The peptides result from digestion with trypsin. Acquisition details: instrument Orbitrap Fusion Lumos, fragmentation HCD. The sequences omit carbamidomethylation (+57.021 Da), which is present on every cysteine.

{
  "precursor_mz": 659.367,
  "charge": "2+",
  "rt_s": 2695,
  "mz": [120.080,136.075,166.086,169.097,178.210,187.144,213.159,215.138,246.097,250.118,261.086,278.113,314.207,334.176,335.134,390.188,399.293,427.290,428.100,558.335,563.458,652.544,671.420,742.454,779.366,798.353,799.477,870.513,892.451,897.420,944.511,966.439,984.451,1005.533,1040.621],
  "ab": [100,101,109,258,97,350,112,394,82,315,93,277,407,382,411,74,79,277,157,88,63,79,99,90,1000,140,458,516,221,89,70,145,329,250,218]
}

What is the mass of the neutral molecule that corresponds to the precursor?
1316.719 Da [(m/z − 1.00728) × 2].

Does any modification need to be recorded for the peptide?
Nope.

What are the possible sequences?
NYGLAGAIQIAAR - 99%

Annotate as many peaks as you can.
imm(Y) 136.075
a2 250.118
b2-NH3 261.086
b2 278.113
internal YGL 334.176
b3 335.134
y5 558.335
y6 671.420
y7 742.454
y8 799.477
y9 870.513
y11 1040.621
Probably co-isolated: TLVIIPTYNER (2+, m/z 659.87): b2 215.138, b3 314.207, b4 427.290, y6 779.366, y7 892.451, y8 1005.533